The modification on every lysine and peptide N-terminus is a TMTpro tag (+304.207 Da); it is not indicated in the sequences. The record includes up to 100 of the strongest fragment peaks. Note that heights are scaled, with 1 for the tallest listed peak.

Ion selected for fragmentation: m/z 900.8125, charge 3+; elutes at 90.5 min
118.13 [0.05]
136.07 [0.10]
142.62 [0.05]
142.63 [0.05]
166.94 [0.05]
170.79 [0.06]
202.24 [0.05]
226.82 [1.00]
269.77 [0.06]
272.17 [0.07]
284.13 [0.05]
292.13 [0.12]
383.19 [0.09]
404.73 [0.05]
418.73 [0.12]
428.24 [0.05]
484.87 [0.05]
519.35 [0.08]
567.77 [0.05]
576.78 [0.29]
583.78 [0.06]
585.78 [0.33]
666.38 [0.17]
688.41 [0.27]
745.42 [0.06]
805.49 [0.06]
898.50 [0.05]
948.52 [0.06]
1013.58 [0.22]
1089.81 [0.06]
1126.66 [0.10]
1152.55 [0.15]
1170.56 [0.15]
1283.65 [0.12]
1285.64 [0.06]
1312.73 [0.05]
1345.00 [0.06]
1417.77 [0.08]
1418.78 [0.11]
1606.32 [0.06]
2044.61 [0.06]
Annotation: 272.17 y2 +PR; 688.41 y6; 1013.58 y9 +LPD; 1126.66 y10 +L; 1417.77 y12 +YQ; 519.35 b2 +LT; 666.38 b3 +M(ox); 1170.56 b8; 1283.65 b9 +I; 1152.55 b8-H2O; 284.13 internal PDA; 383.19 internal PDAV; 136.07 imm(Y); 1418.78 y12 M+1
What it could be:
1) LTM(ox)STDNSIYQLLPDAVVFPR (confidence 0.90)
Calculated monoisotopic mass: 2699.4165 Da; Error: -0.3 ppm; Intensity explained: 36%; Order taken from the database: L1-T2, S4-S8, Y10-Q11, L13-D15, A16-F19, P20-R21

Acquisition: The digest was prepared with trypsin. The spectra were recorded on Orbitrap Fusion Lumos.